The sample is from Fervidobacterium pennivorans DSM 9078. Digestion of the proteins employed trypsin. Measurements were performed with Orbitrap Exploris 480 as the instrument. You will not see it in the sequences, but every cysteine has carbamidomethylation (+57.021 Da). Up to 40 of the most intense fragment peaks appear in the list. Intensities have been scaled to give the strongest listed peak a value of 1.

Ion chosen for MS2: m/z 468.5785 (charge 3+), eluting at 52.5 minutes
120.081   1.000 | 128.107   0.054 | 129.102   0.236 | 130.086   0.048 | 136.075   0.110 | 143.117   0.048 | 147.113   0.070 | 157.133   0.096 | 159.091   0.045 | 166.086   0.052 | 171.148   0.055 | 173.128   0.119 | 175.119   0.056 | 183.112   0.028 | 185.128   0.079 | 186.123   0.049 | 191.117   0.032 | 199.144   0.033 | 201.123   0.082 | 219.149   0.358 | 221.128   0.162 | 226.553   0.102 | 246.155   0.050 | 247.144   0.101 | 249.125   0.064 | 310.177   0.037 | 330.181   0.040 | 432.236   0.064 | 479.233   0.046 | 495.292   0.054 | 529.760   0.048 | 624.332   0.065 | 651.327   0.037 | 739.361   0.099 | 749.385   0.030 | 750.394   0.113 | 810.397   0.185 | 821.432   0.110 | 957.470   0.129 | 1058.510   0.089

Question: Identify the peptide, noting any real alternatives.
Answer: FVVTFADEGKYK - 0.99

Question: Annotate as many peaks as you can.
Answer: 120.081 is imm(F); 129.102 is y1-H2O; 130.086 is y1-NH3; 136.075 is imm(Y); 147.113 is y1; 171.148 is int VV-CO; 173.128 is int VT-CO; 183.112 is int VT-H2O; 186.123 is int GK; 199.144 is int VV; 201.123 is int VT; 219.149 is a2; 221.128 is int TF-CO; 247.144 is b2; 249.125 is int TF; 310.177 is y2; 479.233 is y8^2+; 495.292 is y4; 529.760 is y9^2+; 624.332 is y5; 739.361 is y6; 810.397 is y7; 957.470 is y8; 1058.510 is y9

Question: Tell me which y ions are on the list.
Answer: y1, y2, y4, y5, y6, y7, y8 and y9.

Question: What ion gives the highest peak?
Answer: At m/z 120.081: imm(F), corresponding to the immonium ion of phenylalanine.

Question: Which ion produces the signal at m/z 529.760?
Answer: m/z 529.760 is y9^2+: the last 9 residues (TFADEGKYK), charge 2+.